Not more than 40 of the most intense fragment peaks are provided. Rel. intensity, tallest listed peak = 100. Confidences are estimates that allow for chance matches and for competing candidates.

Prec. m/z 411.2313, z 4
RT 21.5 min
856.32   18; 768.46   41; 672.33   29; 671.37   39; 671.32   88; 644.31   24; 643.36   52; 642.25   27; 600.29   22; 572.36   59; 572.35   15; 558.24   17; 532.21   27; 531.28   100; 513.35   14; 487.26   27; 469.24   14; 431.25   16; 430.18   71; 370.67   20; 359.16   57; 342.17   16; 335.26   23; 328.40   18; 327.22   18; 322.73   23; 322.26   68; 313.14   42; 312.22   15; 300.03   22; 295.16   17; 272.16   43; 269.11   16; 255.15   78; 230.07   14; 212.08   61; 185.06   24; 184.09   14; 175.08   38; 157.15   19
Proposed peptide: RKTTLAPNTQTASPR [confident]
Mods: none | Calculated monoisotopic mass: 1640.8958 Da | Precursor error: +0.2 ppm | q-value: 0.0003 | Measured neutral mass: 1640.896 Da | Residues the ladder does not order: R1-T4, N8-Q10
Ion assignments: 157.15 [y1-H2O] | 175.08 [y1] | 255.15 [y2-NH3] | 272.16 [y2] | 342.17 [y3-NH3] | 359.16 [y3] | 430.18 [y4] | 431.25 [y4 isotope] | 469.24 [b4-H2O] | 487.26 [b4] | 531.28 [y5] | 532.21 [y5 isotope] | 572.35 [a5] | 600.29 [b5] | 642.25 [y6-NH3 or b12 2+] | 671.32 [b6] | 768.46 [b7]

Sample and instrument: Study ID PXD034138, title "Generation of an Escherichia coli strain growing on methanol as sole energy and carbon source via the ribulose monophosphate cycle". This sample is of Escherichia coli origin. Experimental condition: material: cells. Digestion of the proteins employed trypsin. The data come from Orbitrap Fusion Lumos. MS2 resolution: low (0.5 m/z tolerance).